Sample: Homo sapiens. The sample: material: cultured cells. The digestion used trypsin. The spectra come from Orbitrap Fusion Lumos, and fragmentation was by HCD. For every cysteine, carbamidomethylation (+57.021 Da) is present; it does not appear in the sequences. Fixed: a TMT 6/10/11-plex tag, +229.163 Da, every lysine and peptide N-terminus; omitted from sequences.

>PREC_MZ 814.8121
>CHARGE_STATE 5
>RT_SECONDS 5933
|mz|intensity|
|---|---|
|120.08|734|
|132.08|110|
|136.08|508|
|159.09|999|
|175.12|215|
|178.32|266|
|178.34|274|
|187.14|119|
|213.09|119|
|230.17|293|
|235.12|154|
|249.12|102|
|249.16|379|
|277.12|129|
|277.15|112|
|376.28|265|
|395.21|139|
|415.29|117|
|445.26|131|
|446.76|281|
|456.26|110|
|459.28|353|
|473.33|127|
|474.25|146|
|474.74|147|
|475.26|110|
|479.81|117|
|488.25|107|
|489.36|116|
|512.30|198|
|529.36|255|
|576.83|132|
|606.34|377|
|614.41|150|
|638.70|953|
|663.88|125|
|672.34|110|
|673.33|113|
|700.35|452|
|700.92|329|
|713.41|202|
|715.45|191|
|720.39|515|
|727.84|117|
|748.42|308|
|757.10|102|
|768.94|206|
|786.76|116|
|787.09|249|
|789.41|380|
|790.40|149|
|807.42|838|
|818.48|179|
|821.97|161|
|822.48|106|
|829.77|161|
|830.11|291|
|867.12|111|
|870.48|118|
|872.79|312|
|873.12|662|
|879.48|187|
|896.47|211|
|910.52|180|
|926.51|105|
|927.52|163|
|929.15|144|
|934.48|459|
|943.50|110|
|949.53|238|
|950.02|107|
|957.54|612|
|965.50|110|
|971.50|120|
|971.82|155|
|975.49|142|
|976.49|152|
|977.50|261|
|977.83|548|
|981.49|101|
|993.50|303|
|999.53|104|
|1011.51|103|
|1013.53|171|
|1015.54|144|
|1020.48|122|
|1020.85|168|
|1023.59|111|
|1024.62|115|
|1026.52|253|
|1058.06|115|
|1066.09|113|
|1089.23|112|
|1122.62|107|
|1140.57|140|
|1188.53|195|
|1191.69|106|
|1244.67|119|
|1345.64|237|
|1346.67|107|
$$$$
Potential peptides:
1. ASAFNSWFENAEEDLTDPVRCNSLEEIKALR, secure
Precursor error: -0.4 ppm
Cleavages seen: 16 of 30
Source protein: Spectrin alpha chain, non-erythrocytic 1 (SPTAN1, Q13813)
Organism: Homo sapiens
Order taken from the database: A1-A3, L15-D17, P18-E25, I27-L30
Ions assigned: immonium W (159.09), y14+++ (638.70), b6 (807.42), immonium F (120.08), y20+++ M+1 (873.12), y14++ (957.54), y23+++ M+1 (977.83), b5 (720.39), y22+++ (934.48), b6-H2O (789.41), b4 (606.34), b3 (459.28), y20+++ (872.79), y17+++ (748.42), b7 (993.50), tag ion (230.17), y19+++ M+1 (830.11), y23+++ (977.50), y24+++ (1026.52), y18+++ M+1 (787.09), y1 (175.12), y21+++ (896.47), y19+++ (829.77), b7-H2O M+1 (976.49), b7-H2O (975.49), b8 (1140.57), int FE (277.12), int DP (213.09), y6++ (479.81), y5++ (415.29), y18+++ (786.76), a7 (965.50), int FE-CO (249.12)